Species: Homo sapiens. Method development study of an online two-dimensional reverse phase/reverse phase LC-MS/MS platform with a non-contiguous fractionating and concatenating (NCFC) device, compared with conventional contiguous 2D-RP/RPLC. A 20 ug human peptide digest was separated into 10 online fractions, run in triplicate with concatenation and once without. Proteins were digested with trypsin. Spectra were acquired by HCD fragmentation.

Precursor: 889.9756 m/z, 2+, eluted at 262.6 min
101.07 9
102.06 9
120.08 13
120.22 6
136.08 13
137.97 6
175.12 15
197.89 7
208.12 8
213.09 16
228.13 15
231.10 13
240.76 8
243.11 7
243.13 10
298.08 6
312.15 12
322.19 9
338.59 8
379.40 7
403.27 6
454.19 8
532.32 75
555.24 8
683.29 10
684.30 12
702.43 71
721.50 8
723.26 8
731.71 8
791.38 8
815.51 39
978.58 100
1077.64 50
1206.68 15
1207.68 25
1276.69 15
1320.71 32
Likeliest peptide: ETVQNEVYLGLPIFR via the M+1 peak - 90%
Chemical formula: C82H128N20O24; Bonds covered: 10 of 14; Observed mass: 1777.937 Da (M+1 peak); Order not shown by the fragments: E1-T2, V3-Q4, G10-L11, P12-I13
Fragment ions:
101.07,immonium Q
102.06,a1
120.08,immonium F
136.08,immonium Y
175.12,y1
213.09,b2-18
228.13,int(VQ)
231.10,b2
243.11,int(QN)
312.15,b3-18
322.19,y2
532.32,y4
555.24,b5-17
683.29,b6-18
684.30,b6-18 13C
702.43,y6
815.51,y7
978.58,y8
1077.64,y9
1206.68,y10
1207.68,y10 13C
1320.71,y11